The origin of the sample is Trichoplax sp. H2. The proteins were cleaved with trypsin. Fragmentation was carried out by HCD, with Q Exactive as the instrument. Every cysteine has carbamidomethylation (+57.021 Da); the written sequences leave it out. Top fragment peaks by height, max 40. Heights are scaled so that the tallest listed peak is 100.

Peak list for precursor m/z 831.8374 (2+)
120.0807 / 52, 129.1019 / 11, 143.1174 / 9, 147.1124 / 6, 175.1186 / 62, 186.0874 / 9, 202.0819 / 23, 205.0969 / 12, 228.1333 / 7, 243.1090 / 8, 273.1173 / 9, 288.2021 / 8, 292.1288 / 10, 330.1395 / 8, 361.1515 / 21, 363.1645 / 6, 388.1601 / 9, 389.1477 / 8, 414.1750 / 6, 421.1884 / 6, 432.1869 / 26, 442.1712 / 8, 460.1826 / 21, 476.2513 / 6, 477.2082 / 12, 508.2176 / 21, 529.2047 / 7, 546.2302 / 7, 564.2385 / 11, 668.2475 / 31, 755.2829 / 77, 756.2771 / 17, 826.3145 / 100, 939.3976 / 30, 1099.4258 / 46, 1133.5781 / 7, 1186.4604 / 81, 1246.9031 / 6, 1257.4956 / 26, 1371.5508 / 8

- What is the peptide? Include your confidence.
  {"FGSNASCIASCSMDR": "confident"}

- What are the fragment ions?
  120.0807: F immonium
175.1186: y1+
186.0874: int(NA)
202.0819: int(SN)
205.0969: b2+
273.1173: y2-NH3+
292.1288: b3+
330.1395: int(GSNA)
361.1515: int(SCI)
388.1601: b4-H2O+
389.1477: b4-NH3+
421.1884: y3+
432.1869: int(ASCI)
460.1826: b5-NH3+
477.2082: b5+
508.2176: y4+
546.2302: b6-H2O+
564.2385: b6+
668.2475: y5+
755.2829: y6+
826.3145: y7+
939.3976: y8+
1099.4258: y9+
1186.4604: y10+
1257.4956: y11+
1371.5508: y12+